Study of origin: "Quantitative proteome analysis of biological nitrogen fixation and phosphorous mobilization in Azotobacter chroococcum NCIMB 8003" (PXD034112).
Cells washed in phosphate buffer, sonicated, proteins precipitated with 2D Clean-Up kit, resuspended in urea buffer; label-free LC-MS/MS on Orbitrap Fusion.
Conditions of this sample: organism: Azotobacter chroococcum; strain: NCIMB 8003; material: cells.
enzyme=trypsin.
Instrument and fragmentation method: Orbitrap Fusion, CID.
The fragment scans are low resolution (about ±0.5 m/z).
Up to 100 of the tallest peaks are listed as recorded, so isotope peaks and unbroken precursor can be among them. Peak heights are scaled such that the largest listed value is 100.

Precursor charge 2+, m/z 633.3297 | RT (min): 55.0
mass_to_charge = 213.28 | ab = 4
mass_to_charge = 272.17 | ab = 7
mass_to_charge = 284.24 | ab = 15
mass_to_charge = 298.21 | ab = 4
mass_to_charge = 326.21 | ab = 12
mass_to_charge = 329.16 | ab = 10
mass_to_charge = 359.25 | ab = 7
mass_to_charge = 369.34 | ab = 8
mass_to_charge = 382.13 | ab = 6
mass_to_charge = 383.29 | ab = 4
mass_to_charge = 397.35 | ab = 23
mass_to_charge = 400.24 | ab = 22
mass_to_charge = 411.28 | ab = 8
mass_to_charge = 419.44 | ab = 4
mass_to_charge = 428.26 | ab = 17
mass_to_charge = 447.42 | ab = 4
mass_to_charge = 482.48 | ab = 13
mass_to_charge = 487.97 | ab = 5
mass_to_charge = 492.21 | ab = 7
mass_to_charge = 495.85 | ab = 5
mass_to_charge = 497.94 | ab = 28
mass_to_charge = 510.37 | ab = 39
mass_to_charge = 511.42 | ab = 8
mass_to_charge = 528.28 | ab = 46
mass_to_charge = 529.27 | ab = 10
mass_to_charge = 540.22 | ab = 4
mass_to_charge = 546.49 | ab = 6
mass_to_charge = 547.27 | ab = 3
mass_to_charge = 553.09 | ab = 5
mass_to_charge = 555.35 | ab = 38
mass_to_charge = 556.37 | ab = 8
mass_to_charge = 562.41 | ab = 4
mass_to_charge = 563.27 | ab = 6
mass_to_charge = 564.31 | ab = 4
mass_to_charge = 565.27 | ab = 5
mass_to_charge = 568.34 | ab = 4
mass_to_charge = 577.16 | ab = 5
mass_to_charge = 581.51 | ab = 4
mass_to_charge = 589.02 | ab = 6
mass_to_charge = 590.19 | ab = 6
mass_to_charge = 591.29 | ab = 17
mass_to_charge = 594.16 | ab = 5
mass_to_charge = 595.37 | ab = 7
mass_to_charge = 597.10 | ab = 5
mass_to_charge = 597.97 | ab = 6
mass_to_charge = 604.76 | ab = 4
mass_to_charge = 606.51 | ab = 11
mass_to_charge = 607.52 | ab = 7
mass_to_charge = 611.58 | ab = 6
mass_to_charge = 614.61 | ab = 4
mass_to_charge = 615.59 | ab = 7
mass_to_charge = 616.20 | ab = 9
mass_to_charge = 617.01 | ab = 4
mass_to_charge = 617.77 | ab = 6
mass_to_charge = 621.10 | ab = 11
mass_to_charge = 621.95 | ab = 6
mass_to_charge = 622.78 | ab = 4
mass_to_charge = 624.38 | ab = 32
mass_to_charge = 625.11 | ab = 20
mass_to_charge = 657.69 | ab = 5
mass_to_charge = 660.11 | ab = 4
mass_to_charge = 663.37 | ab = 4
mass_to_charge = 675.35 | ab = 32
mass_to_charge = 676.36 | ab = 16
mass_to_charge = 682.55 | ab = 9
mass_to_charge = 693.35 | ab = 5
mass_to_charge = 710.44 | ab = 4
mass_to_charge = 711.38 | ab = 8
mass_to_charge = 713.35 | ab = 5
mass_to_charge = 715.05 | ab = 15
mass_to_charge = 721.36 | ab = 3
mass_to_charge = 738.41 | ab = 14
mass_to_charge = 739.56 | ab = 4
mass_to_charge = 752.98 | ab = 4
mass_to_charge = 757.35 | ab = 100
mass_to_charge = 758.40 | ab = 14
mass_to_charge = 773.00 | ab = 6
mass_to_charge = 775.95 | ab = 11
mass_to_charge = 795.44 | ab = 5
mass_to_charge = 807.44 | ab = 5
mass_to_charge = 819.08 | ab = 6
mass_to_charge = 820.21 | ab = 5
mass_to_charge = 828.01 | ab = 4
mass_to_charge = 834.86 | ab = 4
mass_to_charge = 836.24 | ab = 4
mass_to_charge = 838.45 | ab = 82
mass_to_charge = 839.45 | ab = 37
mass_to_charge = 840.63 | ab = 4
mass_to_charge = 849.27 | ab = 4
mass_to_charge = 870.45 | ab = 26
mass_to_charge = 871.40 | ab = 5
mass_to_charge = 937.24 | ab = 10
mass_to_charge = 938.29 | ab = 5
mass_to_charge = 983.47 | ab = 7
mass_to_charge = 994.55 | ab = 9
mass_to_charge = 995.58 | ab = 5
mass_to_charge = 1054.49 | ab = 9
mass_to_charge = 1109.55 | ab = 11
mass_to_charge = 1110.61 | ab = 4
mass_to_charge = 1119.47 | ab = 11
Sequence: GVDGVYFPFHK
ID confidence: 99%
Mods: none
Theoretical neutral mass: 1264.6241 Da
Error: +16.4 ppm
Intensity explained: 47%
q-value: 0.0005
Precursor neutral mass: 1264.645 Da
Order not shown by the fragments: G1-V2, P8-F9
Identified fragments: y2 (284.24), y4 (528.28), y5 (675.35), y6 (838.45), y8 (994.55), y8^2 (497.94), y9 (1109.55), y9^2 (555.35), b3 (272.17), b4 (329.16), b5 (428.26), b6 (591.29), b7 (738.41), b10 (1119.47), y4-H2O (510.37), a5 (400.24), a6 (563.27), a8 (807.44), precursor-H2O^2 (624.38), y4-H2O iso1 (511.42), y4 iso1 (529.27), y5 iso1 (676.36), b7 iso1 (739.56), y6 iso1 (839.45), y8 iso1 (995.58), y9 iso1 (1110.61)